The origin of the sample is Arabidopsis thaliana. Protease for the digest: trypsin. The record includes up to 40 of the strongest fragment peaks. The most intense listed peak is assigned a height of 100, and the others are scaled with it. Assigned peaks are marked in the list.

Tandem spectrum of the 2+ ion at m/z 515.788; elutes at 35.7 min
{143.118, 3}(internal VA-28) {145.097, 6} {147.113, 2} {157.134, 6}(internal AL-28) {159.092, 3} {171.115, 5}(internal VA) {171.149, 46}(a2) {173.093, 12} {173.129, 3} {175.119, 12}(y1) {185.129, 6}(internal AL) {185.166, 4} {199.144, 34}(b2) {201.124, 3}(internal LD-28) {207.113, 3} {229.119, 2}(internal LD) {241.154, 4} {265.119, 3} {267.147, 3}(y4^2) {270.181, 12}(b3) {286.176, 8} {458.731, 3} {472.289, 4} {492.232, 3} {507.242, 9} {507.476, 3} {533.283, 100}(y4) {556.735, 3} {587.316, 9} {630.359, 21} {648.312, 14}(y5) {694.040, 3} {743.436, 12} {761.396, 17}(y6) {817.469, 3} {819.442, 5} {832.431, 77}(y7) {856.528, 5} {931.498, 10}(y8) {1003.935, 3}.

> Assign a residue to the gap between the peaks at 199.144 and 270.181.
The spacing of 71.037 matches alanine (A), whose residue mass is 71.037.

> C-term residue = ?
That is arginine (R).

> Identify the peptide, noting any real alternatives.
VVALDPNFR (0.99)

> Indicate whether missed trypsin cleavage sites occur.
It has none.

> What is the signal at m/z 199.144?
What appears at m/z 199.144 is b2, namely the first 2 residues (VV), charge 1+.

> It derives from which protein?
Probable alpha,alpha-trehalose-phosphate synthase [UDP-forming] 11 (TPS11, Q9ZV48), residues 559 to 567 (not unique: other genes encoding it, 4).

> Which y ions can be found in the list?
y1, y4, y5, y6, y7 and y8.